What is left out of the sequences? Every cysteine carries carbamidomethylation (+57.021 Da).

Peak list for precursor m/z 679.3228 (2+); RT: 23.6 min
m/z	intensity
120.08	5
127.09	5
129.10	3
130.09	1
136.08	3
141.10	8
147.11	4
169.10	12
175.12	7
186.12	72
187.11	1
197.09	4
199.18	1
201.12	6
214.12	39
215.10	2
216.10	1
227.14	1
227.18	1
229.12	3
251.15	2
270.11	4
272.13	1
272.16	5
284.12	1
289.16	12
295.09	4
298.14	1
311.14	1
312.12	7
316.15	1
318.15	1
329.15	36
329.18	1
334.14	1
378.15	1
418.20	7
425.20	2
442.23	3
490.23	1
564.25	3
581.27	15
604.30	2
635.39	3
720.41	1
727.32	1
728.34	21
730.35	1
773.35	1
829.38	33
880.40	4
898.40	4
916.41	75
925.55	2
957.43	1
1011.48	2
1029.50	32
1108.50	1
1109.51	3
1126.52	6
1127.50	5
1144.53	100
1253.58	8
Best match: NVDLSTFYQ[Deamidated]NR 0.98
Modified residues: deamidation on Q9
Monoisotopic mass: 1356.6310 Da
Precursor mass error: +0.0 ppm
Matched intensity: 84%
Organism: Homo sapiens
Ions assigned: 120.08 -> imm F | 136.08 -> imm Y | 175.12 -> y1 | 186.12 -> a2 | 187.11 -> int VD-CO | 197.09 -> b2-NH3 | 201.12 -> int LS | 214.12 -> b2 | 215.10 -> int VD | 229.12 -> int DL | 272.13 -> y2-NH3 | 289.16 -> y2 | 298.14 -> int DLS-H2O | 311.14 -> b3-H2O | 312.12 -> b3-NH3 | 316.15 -> int DLS | 329.15 -> b3 | 418.20 -> y3 | 425.20 -> b4-NH3 | 442.23 -> b4 | 581.27 -> y4 | 728.34 -> y5 | 829.38 -> y6 | 898.40 -> y7-H2O | 916.41 -> y7 | 1029.50 -> y8 | 1126.52 -> y9-H2O | 1127.50 -> y9-NH3 | 1144.53 -> y9

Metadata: Derived from Homo sapiens. Sample details: run type: fraction series; strain: HEK293; material: cells; fraction: 12. The proteins were cleaved with trypsin. The spectra were recorded with HCD fragmentation.